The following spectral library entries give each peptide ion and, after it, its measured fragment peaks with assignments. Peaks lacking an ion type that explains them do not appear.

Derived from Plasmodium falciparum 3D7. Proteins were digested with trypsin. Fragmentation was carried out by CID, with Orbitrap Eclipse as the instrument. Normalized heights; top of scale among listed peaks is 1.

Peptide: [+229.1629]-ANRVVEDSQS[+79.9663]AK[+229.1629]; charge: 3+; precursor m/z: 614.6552
pic 230.1700 / 0.04 (intact tag)
pic 286.1796 / 0.03 (b3^2)
pic 335.7140 / 0.01 (b4^2)
pic 376.2759 / 0.10 (y1)
pic 385.2482 / 0.03 (b5^2)
pic 447.3131 / 0.17 (y2)
pic 449.7695 / 0.11 (b6^2)
pic 498.2773 / 0.02 (b7-H2O^2)
pic 498.7723 / 0.02 (b7-NH3^2)
pic 507.2830 / 1.00 (b7^2)
pic 516.3350 / 0.17 (y3-H3PO4)
pic 541.7937 / 0.02 (b8-H2O^2)
pic 550.7997 / 0.05 (b8^2)
pic 605.8256 / 0.02 (b9-H2O^2)
pic 608.6526 / 0.03 (parent-H2O^3)
pic 644.3932 / 0.04 (y4-H3PO4)
pic 649.3393 / 0.21 (b10-H3PO4^2)
pic 653.3940 / 0.06 (b4-NH3)
pic 684.8588 / 0.07 (b11-H3PO4^2)
pic 722.3931 / 0.01 (y11-H3PO4^2)
pic 731.4257 / 0.39 (y5-H3PO4)
pic 752.4645 / 0.03 (b5-NH3)
pic 811.3962 / 0.02 (y5-H2O)
pic 829.4044 / 0.07 (y5)
pic 846.4527 / 0.05 (y6-H3PO4)
pic 881.5084 / 0.02 (b6-NH3)
pic 944.4296 / 0.01 (y6)
pic 975.4944 / 0.01 (y7-H3PO4)
pic 996.5363 / 0.02 (b7-NH3)
pic 1013.5592 / 0.03 (b7)
pic 1100.5868 / 0.01 (b8)
ID confidence: 99%